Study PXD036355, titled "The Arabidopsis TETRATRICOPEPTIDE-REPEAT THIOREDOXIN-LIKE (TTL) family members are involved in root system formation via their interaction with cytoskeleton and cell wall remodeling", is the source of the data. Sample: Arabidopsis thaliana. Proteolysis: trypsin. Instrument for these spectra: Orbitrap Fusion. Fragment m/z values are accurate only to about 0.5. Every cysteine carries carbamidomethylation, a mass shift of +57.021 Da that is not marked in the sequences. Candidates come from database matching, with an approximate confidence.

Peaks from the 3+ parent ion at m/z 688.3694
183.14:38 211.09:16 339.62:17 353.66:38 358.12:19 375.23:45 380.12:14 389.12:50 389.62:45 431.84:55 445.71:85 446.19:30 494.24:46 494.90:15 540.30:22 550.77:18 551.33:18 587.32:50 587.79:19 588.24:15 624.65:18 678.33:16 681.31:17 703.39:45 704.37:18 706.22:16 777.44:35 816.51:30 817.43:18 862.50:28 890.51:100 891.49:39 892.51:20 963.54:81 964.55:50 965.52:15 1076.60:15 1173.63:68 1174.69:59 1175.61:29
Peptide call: GSGGGRPHALPIFLYAQGHK (good)
Molecular formula: C94H143N29O24
Calculated mass: 2062.0861 Da
Cleavages seen: 8 of 19
Measured neutral mass: 2062.086 Da
Fragment annotation: y5 = 540.30, y6 = 703.39, y7 = 816.51, y8 = 963.54, y9 = 1076.60, y10 = 1173.63, y10(2+) = 587.32, b8 = 706.22, b8(2+) = 353.66, b9 = 777.44, b9(2+) = 389.12, b10(2+) = 445.71, b11(2+) = 494.24, b12(2+) = 550.77, b13(2+) = 624.65, b14(2+) = 681.31, a8 = 678.33, b10 or b18(2+) = 890.51, y6 13C = 704.37, y7 13C = 817.43, y8 13C = 964.55, y10 13C = 1174.69